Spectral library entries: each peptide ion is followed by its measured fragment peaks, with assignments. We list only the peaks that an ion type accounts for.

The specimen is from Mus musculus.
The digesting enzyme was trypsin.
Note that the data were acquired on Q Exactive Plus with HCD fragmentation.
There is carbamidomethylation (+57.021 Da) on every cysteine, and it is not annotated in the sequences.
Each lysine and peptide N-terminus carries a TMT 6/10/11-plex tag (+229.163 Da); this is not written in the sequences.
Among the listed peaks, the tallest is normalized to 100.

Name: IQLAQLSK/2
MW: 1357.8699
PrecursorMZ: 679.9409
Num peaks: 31
101.072 4 Imm-Q
200.103 3 AQ internal
201.123 2 LS internal
214.155 3 QL-CO internal
230.170 100 intact tag
242.150 5 QL internal
313.187 5 QLA internal
315.259 25 a1+
343.254 34 b1+
376.276 19 y1+
441.247 2 QLAQ internal
443.319 5 a2+
463.307 23 y2+
471.313 42 b2+
556.403 7 a3+
576.392 17 y3+
584.396 20 b3+
627.439 3 a4+
655.434 16 b4+
671.431 6 precursor-NH3++
686.438 2 y4-H2O+
687.422 5 y4-NH3+
704.449 13 y4+
755.498 3 a5+
775.486 18 y5+
783.491 18 b5+
888.572 9 y6+
896.576 9 b6+
983.607 3 b7+
999.608 4 y7-NH3+
1016.629 11 y7+
Confidence: 99%

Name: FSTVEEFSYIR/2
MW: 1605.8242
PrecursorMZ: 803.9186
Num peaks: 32
102.055 6 Imm-E
112.087 3 Imm-R-NH3
120.081 21 Imm-F
136.075 31 Imm-Y
158.092 10 y1-NH3+
173.128 4 TV-CO internal
175.118 46 y1+
201.123 5 TV internal
229.118 3 VE internal
230.170 100 intact tag
259.091 3 EE internal
271.175 8 y2-NH3+
288.202 5 y2+
349.242 10 a1+
377.237 14 b1+
434.238 3 y3-NH3+
451.265 3 y3+
464.270 7 b2+
565.316 8 b3+
664.385 8 b4+
685.365 9 y5+
793.426 14 b5+
794.908 5 precursor-H2O++
814.406 6 y6+
922.468 16 b6+
943.451 4 y7+
1042.516 3 y8+
1069.537 5 b7+
1138.557 6 b8-H2O+
1143.564 3 y9+
1156.568 6 b8+
1230.586 8 y10+
Confidence: 99%

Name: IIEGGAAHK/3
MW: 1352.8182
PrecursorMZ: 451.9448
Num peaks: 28
102.055 6 Imm-E
110.071 87 Imm-H
181.108 4 AH-CO internal
209.103 8 AH internal
230.169 82 intact tag
257.170 82 y2++
292.688 12 y3++
315.258 16 a1+
328.207 2 y4++
343.253 33 b1+
376.274 100 y1+
385.228 5 y6++
428.342 4 a2+
445.941 4 precursor-H2O+++
449.750 5 y7++
456.337 23 b2+
495.324 3 y2-H2O+
513.333 45 y2+
584.372 11 y3+
585.378 18 b3+
642.400 18 b4+
671.425 4 a5+
699.421 47 b5+
742.463 18 a6+
769.450 5 y6+
770.457 38 b6+
813.499 2 a7+
841.495 17 b7+
Confidence: 99%

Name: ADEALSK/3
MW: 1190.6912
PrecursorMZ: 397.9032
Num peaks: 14
102.055 13 Imm-E
230.170 100 intact tag
376.275 65 y1+
388.238 3 a2+
416.233 19 b2+
445.296 3 y2-H2O+
463.306 92 y2+
517.281 27 a3+
545.275 86 b3+
558.380 2 y3-H2O+
576.390 7 y3+
588.318 20 a4+
616.312 45 b4+
729.393 2 b5+
Confidence: 95%

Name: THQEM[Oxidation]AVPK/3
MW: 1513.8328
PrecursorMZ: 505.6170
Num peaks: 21
101.071 9 Imm-Q
110.071 12 Imm-H
219.079 3 M[Oxidation]A internal
230.170 69 intact tag
237.167 10 y2++
258.108 3 QE internal
298.670 27 b3++
331.217 9 b1+
354.678 7 b4-NH3++
363.191 53 b4++
376.275 25 y1+
427.703 4 b5-H2O++
428.196 7 b5-NH3++
436.709 50 b5++
440.278 6 a2+
450.264 4 b2-H2O+
468.275 32 b2+
472.228 12 b6++
473.327 100 y2+
596.334 7 b3+
725.376 4 b4+
Confidence: 99%

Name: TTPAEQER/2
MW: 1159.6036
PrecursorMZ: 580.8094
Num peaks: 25
101.071 16 Imm-Q
102.055 9 Imm-E
112.087 10 Imm-R-NH3
158.092 26 y1-NH3+
169.097 9 PA internal
175.119 100 y1+
230.170 71 intact tag
240.098 14 EQ-H2O internal
258.109 10 EQ internal
287.135 7 y2-NH3+
298.141 8 PAE internal
303.223 16 a1+
304.162 7 y2+
331.218 30 b1+
404.271 9 a2+
414.255 7 b2-H2O+
426.198 8 PAEQ internal
432.221 28 y3+
432.265 59 b2+
571.803 10 precursor-H2O++
600.355 31 b4+
712.325 10 y6-NH3+
729.350 21 y6+
830.399 12 y7+
857.456 9 b6+
Confidence: 99%